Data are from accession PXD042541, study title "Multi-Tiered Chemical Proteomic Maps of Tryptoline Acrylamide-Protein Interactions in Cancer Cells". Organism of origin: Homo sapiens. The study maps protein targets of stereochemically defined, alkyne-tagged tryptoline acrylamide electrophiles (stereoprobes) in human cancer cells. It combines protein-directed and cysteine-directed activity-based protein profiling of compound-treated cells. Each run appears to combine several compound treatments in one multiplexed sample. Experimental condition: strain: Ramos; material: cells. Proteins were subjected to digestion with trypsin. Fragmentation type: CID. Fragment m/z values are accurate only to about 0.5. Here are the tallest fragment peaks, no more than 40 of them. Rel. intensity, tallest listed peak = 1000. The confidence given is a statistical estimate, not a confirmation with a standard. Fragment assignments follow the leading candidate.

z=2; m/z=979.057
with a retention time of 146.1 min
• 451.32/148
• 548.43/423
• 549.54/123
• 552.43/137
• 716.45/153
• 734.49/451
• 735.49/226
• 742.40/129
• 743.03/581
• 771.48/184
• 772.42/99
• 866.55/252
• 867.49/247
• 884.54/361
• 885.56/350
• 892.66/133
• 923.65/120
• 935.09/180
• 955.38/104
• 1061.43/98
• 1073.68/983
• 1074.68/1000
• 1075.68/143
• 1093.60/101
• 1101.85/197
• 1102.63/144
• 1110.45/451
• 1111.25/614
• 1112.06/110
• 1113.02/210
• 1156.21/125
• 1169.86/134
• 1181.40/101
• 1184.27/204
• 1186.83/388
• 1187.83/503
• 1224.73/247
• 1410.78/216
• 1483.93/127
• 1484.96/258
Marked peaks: y(1) = 451.32; y(2) = 548.43; y(2) isotope = 549.54; y(3)-18 = 716.45; y(3) = 734.49; y(3) isotope = 735.49; y(10)^2 = 742.40; b(8) = 771.48; b(8) isotope = 772.42; b(9)-18 = 866.55; b(9) = 884.54; y(6) = 1073.68; y(7) = 1186.83; y(10) = 1483.93
Assignment: SGSELPSILPEIWPK[TMTpro] [99%]
Modified residues: a TMTpro tag on K15 | Explained intensity: 38% | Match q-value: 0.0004 | Species: Homo sapiens | Precursor neutral mass: 1956.099 Da